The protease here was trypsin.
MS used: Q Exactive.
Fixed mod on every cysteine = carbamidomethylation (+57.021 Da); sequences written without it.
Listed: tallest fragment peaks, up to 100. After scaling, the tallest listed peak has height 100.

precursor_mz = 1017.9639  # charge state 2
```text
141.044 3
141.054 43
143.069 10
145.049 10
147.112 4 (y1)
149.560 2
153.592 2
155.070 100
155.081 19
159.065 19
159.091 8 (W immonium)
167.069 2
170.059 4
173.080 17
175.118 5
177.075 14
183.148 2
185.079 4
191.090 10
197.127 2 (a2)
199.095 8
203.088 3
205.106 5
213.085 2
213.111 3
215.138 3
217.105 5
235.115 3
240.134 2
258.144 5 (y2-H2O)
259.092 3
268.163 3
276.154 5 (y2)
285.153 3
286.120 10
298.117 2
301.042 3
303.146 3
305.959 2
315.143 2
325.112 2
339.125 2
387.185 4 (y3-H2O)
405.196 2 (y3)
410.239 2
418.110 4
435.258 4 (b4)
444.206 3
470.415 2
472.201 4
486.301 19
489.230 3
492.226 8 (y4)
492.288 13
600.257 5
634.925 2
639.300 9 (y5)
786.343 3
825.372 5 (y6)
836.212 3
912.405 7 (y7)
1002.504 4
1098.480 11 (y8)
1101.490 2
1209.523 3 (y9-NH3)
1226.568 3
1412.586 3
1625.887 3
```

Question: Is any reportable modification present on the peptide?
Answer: Yes, report cyclisation to pyroglutamate on the N-terminus.

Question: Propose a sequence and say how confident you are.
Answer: [Gln->pyro-Glu]-QILPGMWQWSWFSEEK (probable, 90%)

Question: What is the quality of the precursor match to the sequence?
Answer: Since the calculated m/z is 1017.9746, the error works out to -10.5 ppm.

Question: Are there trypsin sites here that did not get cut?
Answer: No missed sites.

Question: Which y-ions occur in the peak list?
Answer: y1, y2, y3, y4, y5, y6, y7 and y8.

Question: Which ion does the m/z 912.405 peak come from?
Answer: Ion y7 is the peak at m/z 912.405: the last 7 residues (SWFSEEK), charge 1+.